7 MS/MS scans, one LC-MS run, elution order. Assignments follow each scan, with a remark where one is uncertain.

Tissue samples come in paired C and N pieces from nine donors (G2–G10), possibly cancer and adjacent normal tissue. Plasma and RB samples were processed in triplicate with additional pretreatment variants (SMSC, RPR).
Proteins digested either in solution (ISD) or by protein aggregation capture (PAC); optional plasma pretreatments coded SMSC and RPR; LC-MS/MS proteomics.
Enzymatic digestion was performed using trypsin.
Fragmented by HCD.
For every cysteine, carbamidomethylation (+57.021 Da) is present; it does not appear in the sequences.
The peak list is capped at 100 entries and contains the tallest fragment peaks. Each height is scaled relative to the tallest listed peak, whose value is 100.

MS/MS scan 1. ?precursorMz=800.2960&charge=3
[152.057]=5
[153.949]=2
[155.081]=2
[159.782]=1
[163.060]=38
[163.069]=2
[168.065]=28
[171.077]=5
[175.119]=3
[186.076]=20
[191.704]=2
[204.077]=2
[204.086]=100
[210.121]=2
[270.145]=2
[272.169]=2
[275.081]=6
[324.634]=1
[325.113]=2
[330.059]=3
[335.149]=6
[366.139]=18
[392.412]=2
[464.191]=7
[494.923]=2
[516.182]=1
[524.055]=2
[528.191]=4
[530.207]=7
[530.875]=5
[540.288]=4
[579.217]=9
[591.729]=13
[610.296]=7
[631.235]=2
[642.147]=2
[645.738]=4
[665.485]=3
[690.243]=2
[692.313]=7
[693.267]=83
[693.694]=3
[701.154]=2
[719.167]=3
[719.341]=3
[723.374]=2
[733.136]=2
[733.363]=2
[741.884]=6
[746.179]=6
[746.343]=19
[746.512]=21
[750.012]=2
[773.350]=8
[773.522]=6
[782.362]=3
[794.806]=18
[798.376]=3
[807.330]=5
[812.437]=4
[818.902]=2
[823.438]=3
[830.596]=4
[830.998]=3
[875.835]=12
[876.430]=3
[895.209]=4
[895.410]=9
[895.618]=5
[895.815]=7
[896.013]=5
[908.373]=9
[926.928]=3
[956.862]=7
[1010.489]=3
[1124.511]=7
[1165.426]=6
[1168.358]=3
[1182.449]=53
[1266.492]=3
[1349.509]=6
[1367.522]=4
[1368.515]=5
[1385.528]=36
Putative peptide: N(HexNAc2Hex5)CTDIDECR (very likely)
Chemical formula: C89H147N17O55S2
Observed mass: 2397.866 Da
Marked peaks: 204.086 HexNAc, 693.267 Y1++, 1182.449 Y0+, 1385.528 Y1+, 168.065 HexNAc-2H2O, 186.076 HexNAc-H2O, 794.806 Y2++, 366.139 HexHexNAc, 591.729 Y0++, 875.835 Y3++, 908.373 y7+, 579.217 y4+, 956.862 Y4++, 464.191 y3+, 530.207 Y2+++, 335.149 y2+, 275.081 b2+, 807.330 y6+, 528.191 Hex2HexNAc, 175.119 y1+

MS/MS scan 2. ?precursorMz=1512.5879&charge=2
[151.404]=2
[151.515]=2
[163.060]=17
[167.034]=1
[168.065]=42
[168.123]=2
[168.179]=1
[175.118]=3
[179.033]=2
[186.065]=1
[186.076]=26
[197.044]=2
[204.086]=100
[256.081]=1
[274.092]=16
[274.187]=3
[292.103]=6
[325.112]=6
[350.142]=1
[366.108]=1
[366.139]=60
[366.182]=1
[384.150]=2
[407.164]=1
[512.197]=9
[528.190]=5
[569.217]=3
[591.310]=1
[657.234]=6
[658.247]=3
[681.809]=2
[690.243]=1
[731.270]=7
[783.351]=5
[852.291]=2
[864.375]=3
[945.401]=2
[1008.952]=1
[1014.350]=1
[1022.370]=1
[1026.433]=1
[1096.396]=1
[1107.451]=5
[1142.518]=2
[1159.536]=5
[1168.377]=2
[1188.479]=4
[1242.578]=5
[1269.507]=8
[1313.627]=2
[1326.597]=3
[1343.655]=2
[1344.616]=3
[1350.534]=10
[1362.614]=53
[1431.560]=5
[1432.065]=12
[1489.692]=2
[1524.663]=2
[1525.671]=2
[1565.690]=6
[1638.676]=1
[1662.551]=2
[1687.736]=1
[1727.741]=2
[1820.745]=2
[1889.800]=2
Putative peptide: YGYANTSEVR plus an N-glycan near 1865 Da; its composition is open (very likely)
Observed mass: 3023.161 Da
Marked peaks: 204.086 HexNAc, 366.139 HexHexNAc, 1362.614 Y1+, 168.065 HexNAc-2H2O, 186.076 HexNAc-H2O, 1565.690 Y2+, 1159.536 Y0+, 528.190 Hex2HexNAc, 783.351 Y2++, 175.118 y1+, 274.187 y2+, 864.375 Y3++, 681.809 Y1++, 1727.741 Y3+, 945.401 Y4++, 384.150 b3+, 1889.800 Y4+, 1026.433 Y5++, 591.310 y5+

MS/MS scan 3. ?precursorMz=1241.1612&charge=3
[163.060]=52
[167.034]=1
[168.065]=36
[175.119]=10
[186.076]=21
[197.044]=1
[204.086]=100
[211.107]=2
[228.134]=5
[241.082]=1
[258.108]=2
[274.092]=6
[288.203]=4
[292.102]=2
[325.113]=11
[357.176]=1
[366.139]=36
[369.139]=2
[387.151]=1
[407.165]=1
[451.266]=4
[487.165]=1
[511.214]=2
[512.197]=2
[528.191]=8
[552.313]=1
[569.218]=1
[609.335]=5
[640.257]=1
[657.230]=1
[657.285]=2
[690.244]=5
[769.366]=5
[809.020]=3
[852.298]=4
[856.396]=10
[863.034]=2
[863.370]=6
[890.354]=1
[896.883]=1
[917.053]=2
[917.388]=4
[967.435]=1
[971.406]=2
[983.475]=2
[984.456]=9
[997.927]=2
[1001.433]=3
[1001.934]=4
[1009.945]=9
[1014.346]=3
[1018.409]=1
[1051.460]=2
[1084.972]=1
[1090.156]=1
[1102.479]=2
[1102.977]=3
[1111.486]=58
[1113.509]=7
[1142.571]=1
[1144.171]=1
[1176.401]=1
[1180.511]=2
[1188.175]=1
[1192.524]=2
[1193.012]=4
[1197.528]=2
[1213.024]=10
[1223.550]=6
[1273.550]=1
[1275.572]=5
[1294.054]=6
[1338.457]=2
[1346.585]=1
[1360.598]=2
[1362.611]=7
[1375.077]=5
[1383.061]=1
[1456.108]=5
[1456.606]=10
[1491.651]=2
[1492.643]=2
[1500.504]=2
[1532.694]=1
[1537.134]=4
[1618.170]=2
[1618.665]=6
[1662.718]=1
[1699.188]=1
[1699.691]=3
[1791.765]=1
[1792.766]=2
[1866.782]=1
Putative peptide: VQEGN(HexNAc2Hex8)ESYQQSCGTYLR (very likely)
Chemical formula: C147H233N27O82S
Observed mass: 3720.462 Da
Marked peaks: 204.086 HexNAc, 1111.486 Y1++, 366.139 HexHexNAc, 168.065 HexNAc-2H2O, 186.076 HexNAc-H2O, 175.119 y1+, 856.396 y7+, 1456.606 Y5++ isotope, 1213.024 Y2++, 1009.945 Y0++, 984.456 y8+, 528.191 Hex2HexNAc, 1362.611 y11+, 863.370 Y3+++ isotope, 1294.054 Y3++, 228.134 b2+, 1375.077 Y4++, 1275.572 y10+, 609.335 y5+, 769.366 y6+, 1456.108 Y5++, 451.266 y3+, 917.388 Y4+++ isotope, 288.203 y2+, 809.020 Y2+++, 1492.643 y12+ isotope, 863.034 Y3+++, 1491.651 y12+, 258.108 int. QE, 211.107 b2-NH3+, 657.285 b6+, 511.214 b5-NH3+, 917.053 Y4+++, 1792.766 y15+ isotope, 357.176 b3+, 640.257 b6-NH3+, 890.354 b8-NH3+, 1791.765 y15+, 967.435 y8-NH3+, 552.313 y4+, 1662.718 y14+, 1018.409 b9-NH3+

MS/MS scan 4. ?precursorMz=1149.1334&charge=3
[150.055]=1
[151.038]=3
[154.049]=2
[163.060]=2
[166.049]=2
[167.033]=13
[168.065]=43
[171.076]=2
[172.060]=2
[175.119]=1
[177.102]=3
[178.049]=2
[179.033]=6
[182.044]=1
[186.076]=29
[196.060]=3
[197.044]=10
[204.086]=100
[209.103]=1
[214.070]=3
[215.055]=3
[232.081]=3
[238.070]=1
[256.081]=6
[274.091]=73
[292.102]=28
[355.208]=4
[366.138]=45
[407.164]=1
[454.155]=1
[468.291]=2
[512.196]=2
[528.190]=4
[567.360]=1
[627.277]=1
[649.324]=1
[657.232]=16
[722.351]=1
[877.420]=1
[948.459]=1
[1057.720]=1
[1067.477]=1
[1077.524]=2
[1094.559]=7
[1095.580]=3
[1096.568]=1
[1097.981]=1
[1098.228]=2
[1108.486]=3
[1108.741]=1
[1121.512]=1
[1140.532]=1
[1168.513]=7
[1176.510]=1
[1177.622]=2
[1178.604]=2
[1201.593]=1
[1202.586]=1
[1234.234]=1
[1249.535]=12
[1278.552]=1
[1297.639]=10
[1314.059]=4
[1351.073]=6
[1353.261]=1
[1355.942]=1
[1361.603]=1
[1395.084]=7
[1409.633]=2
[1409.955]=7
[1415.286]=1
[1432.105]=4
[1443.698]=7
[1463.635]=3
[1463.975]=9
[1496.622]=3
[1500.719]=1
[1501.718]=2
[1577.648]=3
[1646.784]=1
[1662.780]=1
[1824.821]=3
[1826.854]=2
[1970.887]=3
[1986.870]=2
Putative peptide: N(HexNAc4Hex5Fuc1NeuAc2)YSYVIHAK (very likely)
Chemical formula: C141H221N19O79
Observed mass: 3444.378 Da
Marked peaks: 204.086 HexNAc, 274.091 NeuAc-H2O, 366.138 HexHexNAc, 168.065 HexNAc-2H2O, 186.076 HexNAc-H2O, 292.102 NeuAc, 657.232 HexHexNAcNeuAc, 1297.639 Y1+, 1094.559 Y0+, 1443.698 Y1+Fuc+, 355.208 y3+, 528.190 Hex2HexNAc, 1824.821 Y4+, 1986.870 Y5+, 512.196 HexHexNAcFuc, 1501.718 Y2+ isotope, 468.291 y4+, 948.459 b8+, 877.420 b7+, 209.103 int. HA, 649.324 Y1++, 1662.780 Y3+, 1500.719 Y2+, 722.351 b6-H2O+, 567.360 y5+, 627.277 b5+, 1646.784 Y2+Fuc+

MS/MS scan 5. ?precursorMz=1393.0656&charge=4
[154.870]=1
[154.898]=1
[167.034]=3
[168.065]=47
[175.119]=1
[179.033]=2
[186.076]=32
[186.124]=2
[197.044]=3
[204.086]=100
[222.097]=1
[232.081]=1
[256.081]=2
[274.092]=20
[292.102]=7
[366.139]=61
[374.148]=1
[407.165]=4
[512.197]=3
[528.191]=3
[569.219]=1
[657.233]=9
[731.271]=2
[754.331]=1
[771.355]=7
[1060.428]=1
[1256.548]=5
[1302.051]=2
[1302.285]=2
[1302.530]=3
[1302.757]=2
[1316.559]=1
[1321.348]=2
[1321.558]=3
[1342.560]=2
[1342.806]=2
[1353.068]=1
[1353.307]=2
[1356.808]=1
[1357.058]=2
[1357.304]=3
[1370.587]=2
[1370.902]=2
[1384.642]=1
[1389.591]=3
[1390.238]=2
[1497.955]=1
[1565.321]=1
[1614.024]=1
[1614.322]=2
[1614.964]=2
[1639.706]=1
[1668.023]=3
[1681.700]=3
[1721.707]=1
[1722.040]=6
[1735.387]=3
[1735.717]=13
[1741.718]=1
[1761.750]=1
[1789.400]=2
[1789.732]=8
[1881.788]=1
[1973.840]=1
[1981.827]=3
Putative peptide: unassigned
Observed mass: 5568.233 Da

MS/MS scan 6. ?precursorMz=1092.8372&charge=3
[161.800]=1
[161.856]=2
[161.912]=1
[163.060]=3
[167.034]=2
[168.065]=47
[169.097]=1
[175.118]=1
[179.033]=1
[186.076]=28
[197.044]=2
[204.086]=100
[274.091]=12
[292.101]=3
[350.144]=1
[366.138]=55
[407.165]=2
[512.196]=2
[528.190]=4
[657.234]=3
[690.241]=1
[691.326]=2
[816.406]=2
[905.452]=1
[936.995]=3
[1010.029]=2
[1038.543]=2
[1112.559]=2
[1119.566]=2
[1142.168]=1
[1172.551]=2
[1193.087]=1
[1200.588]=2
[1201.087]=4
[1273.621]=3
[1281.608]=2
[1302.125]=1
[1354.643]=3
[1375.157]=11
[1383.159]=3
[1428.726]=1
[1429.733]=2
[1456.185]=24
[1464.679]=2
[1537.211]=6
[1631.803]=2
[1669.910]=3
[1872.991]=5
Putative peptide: KIPAINQTITEANEK with an N-glycan of about 1607 Da, composition not settled (very likely)
Observed mass: 3275.490 Da
Marked peaks: 204.086 HexNAc, 366.138 HexHexNAc, 168.065 HexNAc-2H2O, 186.076 HexNAc-H2O, 1872.991 Y1+, 1201.087 Y4++ isotope, 528.190 Hex2HexNAc, 936.995 Y1++, 1669.910 Y0+, 1200.588 Y4++, 1119.566 Y3++, 512.196 HexHexNAcFuc, 1038.543 Y2++, 1281.608 Y5++, 691.326 y6+, 1010.029 Y1+Fuc++, 1429.733 y13+ isotope, 1428.726 y13+, 905.452 y8+, 169.097 int. PA

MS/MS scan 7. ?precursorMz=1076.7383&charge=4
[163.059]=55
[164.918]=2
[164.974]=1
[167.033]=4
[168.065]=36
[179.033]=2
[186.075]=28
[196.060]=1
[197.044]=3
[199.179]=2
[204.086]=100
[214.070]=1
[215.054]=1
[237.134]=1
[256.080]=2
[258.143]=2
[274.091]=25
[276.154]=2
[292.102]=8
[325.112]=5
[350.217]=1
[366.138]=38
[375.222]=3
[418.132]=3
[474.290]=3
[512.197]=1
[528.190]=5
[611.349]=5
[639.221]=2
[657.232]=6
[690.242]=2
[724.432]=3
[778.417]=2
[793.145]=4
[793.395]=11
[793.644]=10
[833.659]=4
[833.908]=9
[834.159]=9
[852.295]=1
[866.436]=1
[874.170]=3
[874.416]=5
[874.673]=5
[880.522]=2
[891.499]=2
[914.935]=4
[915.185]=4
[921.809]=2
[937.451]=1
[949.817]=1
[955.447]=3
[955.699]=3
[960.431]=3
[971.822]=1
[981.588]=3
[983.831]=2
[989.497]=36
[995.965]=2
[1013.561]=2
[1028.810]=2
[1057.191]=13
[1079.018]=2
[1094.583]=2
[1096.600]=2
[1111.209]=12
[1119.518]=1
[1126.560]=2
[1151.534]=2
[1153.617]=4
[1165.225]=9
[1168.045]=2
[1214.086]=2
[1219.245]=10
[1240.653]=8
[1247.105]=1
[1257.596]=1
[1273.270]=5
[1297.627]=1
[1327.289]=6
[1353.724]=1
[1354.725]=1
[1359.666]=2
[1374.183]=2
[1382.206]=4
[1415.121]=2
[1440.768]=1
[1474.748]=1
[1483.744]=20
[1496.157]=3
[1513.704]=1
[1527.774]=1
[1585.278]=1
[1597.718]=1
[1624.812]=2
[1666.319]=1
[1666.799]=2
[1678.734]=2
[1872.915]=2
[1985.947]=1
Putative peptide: LLNATHQIGCQSSISGDTGVIHVVEK, glycosylated (about 1541 Da of glycan, composition uncertain) (very likely)
Observed mass: 4302.924 Da
Marked peaks: 204.086 HexNAc, 366.138 HexHexNAc, 989.497 Y1+++, 168.065 HexNAc-2H2O, 186.075 HexNAc-H2O, 1483.744 Y1++, 1057.191 Y2+++, 1111.209 Y3+++, 793.395 Y2++++ isotope, 1219.245 Y5+++, 793.644 Y2++++ 2nd isotope, 1165.225 Y4+++, 834.159 Y3++++ 2nd isotope, 833.908 Y3++++ isotope, 1240.653 y12+, 874.416 Y4++++ isotope, 528.190 Hex2HexNAc, 611.349 y5+, 874.673 Y4++++ 2nd isotope, 1382.206 Y0++, 793.145 Y2++++, 1153.617 y11+, 833.659 Y3++++, 724.432 y6+, 874.170 Y4++++, 375.222 y3+, 474.290 y4+, 921.809 Y0+++, 1872.915 y18+, 778.417 b7+, 880.522 y8+, 199.179 a2+, 1096.600 y10+, 258.143 y2-H2O+, 276.154 y2+, 891.499 b8+, 1666.319 Y3++, 1440.768 y14+, 237.134 int. HV, 350.217 int. VIH, 1585.278 Y2++, 1354.725 y13+ isotope, 1353.724 y13+